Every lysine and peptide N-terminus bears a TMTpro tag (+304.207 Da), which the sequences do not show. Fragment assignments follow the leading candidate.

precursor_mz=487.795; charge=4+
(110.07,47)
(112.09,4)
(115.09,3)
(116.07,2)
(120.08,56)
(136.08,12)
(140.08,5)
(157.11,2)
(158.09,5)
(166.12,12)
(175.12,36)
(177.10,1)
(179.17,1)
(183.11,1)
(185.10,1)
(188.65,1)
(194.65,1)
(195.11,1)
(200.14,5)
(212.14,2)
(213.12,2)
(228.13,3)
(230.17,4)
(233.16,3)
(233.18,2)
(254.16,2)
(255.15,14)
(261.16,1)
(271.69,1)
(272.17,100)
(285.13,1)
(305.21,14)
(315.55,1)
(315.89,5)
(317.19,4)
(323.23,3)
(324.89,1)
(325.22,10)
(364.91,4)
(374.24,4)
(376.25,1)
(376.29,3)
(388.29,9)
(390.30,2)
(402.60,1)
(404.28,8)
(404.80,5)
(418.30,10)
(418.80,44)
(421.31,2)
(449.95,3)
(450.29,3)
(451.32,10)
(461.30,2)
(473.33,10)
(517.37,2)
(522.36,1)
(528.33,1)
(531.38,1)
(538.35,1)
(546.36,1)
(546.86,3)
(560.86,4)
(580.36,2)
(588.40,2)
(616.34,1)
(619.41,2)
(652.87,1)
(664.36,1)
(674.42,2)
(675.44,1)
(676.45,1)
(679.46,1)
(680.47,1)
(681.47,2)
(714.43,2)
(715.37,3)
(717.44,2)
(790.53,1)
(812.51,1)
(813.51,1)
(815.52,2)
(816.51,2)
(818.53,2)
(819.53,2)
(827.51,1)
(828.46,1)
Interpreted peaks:
175.12  y1
272.17  y2
715.37  y6
828.46  y7
404.28  b1
418.80  b2(2+)
325.22  b3(3+)
560.86  b4(2+)
374.24  b4(3+)
674.42  b6(2+)
449.95  b6(3+)
157.11  y1-18
158.09  y1-17
254.16  y2-18
255.15  y2-17
376.29  a1
200.14  internal LN-28
228.13  internal LN
233.16  internal FL-28
261.16  internal FL
285.13  internal HF
110.07  imm H
112.09  imm R-17
120.08  imm F
305.21  cleaved tag
450.29  b6(3+) iso1
Candidates:
1. VKHFLNITDPR 99%
PTMs: only the fixed ones; Chemical formula: C77[13C]14H148N20[15N]4O22; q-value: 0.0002

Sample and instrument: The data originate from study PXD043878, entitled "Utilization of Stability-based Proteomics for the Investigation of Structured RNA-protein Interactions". Sample source (organism): Homo sapiens. Sample details: strain: LNCaP; material: nuclear lysate. The peptides come from proteins digested with trypsin. Mass spectrometer Orbitrap Exploris 480, fragmentation HCD.